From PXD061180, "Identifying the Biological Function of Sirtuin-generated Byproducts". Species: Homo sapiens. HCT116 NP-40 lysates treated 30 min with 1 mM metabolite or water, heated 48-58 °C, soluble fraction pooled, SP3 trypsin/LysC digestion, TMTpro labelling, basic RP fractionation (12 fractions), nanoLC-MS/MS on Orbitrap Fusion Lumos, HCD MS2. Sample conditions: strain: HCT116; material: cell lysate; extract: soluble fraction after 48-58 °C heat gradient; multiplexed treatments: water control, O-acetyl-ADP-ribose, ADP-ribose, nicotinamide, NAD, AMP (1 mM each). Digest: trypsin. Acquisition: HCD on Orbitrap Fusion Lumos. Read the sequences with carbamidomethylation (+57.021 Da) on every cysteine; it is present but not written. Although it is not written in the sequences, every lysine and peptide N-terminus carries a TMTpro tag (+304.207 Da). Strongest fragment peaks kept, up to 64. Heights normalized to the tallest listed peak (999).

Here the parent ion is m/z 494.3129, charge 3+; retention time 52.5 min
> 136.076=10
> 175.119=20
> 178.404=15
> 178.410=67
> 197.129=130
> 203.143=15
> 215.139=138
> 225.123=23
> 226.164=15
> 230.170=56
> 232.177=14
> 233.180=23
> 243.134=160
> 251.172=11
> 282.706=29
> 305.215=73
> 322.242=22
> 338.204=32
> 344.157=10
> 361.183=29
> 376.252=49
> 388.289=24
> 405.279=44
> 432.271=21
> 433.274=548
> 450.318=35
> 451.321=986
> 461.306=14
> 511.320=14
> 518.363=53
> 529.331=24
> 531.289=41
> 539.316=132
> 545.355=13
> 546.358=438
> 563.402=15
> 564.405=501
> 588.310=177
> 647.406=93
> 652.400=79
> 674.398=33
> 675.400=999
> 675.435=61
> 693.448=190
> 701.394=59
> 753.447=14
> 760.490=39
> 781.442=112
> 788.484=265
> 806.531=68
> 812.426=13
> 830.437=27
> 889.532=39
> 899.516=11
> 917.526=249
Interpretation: QLELEIK
Estimated confidence: 60%
Other possibilities: QLELELK (40%)
Labelled peaks for the first candidate: 451.32 y1 | 226.16 y1²⁺ | 564.41 y2 | 282.71 y2²⁺ | 693.45 y3 | 806.53 y4 | 433.27 b1 | 546.36 b2 | 675.40 b3 | 788.48 b4 | 917.53 b5 | 675.44 y3-H2O | 529.33 b2-NH3 | 899.52 b5-H2O | 405.28 a1 | 518.36 a2 | 647.41 a3 | 760.49 a4 | 889.53 a5 | 215.14 int LE-CO | 225.12 int LE-H2O | 243.13 int LE | 305.22 tag ion